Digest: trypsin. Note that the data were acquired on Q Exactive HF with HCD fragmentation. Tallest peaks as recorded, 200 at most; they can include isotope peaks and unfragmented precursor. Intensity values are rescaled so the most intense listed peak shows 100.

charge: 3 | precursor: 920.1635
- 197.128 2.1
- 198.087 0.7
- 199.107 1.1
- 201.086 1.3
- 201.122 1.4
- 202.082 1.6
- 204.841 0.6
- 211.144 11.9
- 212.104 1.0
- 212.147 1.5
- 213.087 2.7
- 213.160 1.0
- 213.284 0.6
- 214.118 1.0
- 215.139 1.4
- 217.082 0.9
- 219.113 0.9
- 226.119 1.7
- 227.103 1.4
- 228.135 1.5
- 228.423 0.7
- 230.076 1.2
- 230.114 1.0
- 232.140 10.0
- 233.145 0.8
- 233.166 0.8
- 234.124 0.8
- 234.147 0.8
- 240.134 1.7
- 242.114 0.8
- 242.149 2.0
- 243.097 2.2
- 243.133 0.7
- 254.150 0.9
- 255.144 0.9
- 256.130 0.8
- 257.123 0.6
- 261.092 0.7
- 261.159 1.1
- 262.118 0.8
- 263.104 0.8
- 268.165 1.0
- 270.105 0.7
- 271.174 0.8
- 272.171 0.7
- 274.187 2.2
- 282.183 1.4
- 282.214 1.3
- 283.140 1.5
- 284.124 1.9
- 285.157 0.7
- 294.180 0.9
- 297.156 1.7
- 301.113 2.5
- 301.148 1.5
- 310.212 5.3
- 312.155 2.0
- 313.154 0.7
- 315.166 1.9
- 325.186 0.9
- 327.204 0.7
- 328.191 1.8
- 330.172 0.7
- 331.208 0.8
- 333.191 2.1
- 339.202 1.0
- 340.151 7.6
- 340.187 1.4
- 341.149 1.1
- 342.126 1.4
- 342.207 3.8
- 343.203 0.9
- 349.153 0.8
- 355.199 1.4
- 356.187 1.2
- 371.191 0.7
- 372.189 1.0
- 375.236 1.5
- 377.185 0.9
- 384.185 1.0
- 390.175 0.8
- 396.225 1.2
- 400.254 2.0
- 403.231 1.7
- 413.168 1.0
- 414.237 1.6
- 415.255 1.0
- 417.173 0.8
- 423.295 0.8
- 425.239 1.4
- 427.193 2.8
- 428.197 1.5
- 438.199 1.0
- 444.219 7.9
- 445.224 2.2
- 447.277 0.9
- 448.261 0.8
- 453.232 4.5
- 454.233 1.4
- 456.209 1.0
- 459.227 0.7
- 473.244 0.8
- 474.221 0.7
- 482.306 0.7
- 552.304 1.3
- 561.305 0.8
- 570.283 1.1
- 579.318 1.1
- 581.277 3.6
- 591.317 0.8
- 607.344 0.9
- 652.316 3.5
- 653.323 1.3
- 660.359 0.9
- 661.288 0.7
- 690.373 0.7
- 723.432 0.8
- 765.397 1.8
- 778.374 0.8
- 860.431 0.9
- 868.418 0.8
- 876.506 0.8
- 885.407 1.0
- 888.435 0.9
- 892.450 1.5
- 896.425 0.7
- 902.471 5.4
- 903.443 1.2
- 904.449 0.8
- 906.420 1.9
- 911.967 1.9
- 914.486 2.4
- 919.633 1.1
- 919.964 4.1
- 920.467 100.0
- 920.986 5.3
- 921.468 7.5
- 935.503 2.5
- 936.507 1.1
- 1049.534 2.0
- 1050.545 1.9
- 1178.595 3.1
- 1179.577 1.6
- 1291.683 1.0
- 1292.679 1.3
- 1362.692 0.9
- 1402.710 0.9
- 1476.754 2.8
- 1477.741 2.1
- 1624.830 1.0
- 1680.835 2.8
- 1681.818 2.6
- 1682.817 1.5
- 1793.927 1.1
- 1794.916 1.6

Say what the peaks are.
232.140: y2
233.145: y2 iso1
242.149: internal-GAI
243.097: b2
262.118: internal-GFG
283.140: internal-NSV-H2O
285.157: internal-NGL
297.156: internal-LNS-H2O
301.113: internal-ENG
301.148: internal-NSV
310.212: internal-PLV
312.155: a3
315.166: internal-LNS
327.204: internal-VLN
340.151: b3
340.187: internal-EPL
371.191: internal-GAIE
414.237: internal-VLNS
423.295: internal-PLVL
425.239: a4
427.193: y4-NH3
428.197: y4-NH3 iso1
444.219: y4
445.224: y4 iso1
453.232: b4
454.233: b4 iso1
552.304: b5
581.277: y5
652.316: y6
653.323: y6 iso1
765.397: y7
914.486: precursor-NH3 3+
935.503: y9
936.507: y9 iso1
1049.534: y10
1050.545: y10 iso1
1178.595: y11
1291.683: y12
1292.679: b26 2+
1362.692: y13
1402.710: y14-NH3
1476.754: y15
1680.835: y17
1793.927: y18
1794.916: y18 iso1

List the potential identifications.
[+42.0106]-AEPLVLNSVIGFGGAIENGLIAHPDGR [99%]

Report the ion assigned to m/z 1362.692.
The ion y13 gives the peak at m/z 1362.692; it corresponds to the last 13 residues (AIENGLIAHPDGR), charge 1+.